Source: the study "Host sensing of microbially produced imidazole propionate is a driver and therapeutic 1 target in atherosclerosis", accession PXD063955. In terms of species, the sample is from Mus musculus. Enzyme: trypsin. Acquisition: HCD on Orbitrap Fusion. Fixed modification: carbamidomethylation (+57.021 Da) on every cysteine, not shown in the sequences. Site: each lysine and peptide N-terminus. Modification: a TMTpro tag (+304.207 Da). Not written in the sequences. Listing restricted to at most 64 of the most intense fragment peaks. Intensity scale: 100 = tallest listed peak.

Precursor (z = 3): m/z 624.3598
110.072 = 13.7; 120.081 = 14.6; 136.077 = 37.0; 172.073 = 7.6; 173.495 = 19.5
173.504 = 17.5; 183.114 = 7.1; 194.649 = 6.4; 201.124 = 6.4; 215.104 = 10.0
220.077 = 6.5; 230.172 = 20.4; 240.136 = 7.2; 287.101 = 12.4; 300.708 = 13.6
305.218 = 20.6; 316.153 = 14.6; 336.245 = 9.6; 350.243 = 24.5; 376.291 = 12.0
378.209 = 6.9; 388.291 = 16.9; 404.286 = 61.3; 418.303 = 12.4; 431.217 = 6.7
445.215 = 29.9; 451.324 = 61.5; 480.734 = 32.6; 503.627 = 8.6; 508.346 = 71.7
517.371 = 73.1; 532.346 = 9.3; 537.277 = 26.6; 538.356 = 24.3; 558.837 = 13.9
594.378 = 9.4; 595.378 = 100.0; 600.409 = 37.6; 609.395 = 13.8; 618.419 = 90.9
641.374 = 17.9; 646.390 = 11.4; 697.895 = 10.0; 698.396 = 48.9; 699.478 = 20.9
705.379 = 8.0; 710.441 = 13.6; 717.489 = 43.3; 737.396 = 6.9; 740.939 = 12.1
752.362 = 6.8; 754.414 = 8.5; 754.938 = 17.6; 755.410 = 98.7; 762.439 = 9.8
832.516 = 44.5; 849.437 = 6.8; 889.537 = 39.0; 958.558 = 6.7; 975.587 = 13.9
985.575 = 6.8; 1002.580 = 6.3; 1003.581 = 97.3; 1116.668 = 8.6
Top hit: VITVDGNICSGK (very strong)
Modifications: only the fixed ones | Chemical formula: C68[13C]14H141N17[15N]4O25S | Monoisotopic mass: 1870.0479 Da | Mass error: +5.1 ppm | Bonds covered: 11 of 11 | Organism: Mus musculus | Neutral mass: 1870.058 Da | Residues whose order the peaks leave open: none
Fragment ions:
110.072 = 13.7 [none]; 120.081 = 14.6 [none]; 136.077 = 37.0 [none]; 172.073 = 7.6 [internal GN]; 173.495 = 19.5 [none]
173.504 = 17.5 [none]; 183.114 = 7.1 [internal TV-18]; 194.649 = 6.4 [none]; 201.124 = 6.4 [internal TV]; 215.104 = 10.0 [internal VD]
220.077 = 6.5 [none]; 230.172 = 20.4 [none]; 240.136 = 7.2 [none]; 287.101 = 12.4 [internal DGN]; 300.708 = 13.6 [none]
305.218 = 20.6 [whole tag]; 316.153 = 14.6 [internal TVD]; 336.245 = 9.6 [none]; 350.243 = 24.5 [none]; 376.291 = 12.0 [a1]
378.209 = 6.9 [y4^2+]; 388.291 = 16.9 [none]; 404.286 = 61.3 [b1]; 418.303 = 12.4 [none]; 431.217 = 6.7 [none]
445.215 = 29.9 [none]; 451.324 = 61.5 [y1]; 480.734 = 32.6 [none]; 503.627 = 8.6 [none]; 508.346 = 71.7 [y2]
517.371 = 73.1 [b2]; 532.346 = 9.3 [none]; 537.277 = 26.6 [none]; 538.356 = 24.3 [none]; 558.837 = 13.9 [none]
594.378 = 9.4 [none]; 595.378 = 100.0 [y3]; 600.409 = 37.6 [b3-18]; 609.395 = 13.8 [none]; 618.419 = 90.9 [b3]
641.374 = 17.9 [none]; 646.390 = 11.4 [none]; 697.895 = 10.0 [none]; 698.396 = 48.9 [none]; 699.478 = 20.9 [b4-18]
705.379 = 8.0 [none]; 710.441 = 13.6 [none]; 717.489 = 43.3 [b4]; 737.396 = 6.9 [y4-18]; 740.939 = 12.1 [none]
752.362 = 6.8 [none]; 754.414 = 8.5 [none]; 754.938 = 17.6 [none]; 755.410 = 98.7 [y4]; 762.439 = 9.8 [none]
832.516 = 44.5 [b5]; 849.437 = 6.8 [none]; 889.537 = 39.0 [b6]; 958.558 = 6.7 [none]; 975.587 = 13.9 [a7]
985.575 = 6.8 [b7-18]; 1002.580 = 6.3 [none]; 1003.581 = 97.3 [b7]; 1116.668 = 8.6 [b8]